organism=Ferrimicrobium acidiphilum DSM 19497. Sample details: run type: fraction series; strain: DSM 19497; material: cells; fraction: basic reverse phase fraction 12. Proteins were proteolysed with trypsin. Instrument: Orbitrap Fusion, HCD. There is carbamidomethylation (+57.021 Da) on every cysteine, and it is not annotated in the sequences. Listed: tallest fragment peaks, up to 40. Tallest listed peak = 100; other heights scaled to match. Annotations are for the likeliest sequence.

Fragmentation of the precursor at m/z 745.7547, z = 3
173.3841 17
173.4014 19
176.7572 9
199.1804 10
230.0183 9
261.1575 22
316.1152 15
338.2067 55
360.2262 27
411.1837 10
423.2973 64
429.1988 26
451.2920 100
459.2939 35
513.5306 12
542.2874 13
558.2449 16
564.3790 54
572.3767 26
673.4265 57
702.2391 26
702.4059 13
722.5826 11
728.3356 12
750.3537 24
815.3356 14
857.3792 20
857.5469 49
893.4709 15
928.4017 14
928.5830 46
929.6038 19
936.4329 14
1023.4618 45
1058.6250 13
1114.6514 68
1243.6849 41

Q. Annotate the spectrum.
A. 261.1575 [y2 +NK], 360.2262 [y3 +V], 459.2939 [y4 +V], 572.3767 [y5 +L], 673.4265 [y6 +T], 857.5469 [y8 +LA], 928.5830 [y9 +A], 1114.6514 [y11 +GE], 1243.6849 [y12 +E], 338.2067 [b3 +(pyro)-QLL], 451.2920 [b4 +I], 564.3790 [b5 +I], 423.2973 [a4], 316.1152 [internal AED], 429.1988 [internal IAED]

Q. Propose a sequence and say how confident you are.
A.
- (pyro)-QLLIIAEDLEGEALATLVVNK	0.99

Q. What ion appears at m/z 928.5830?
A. That peak, m/z 928.5830, is y9: the last 9 residues (ALATLVVNK), charge 1+.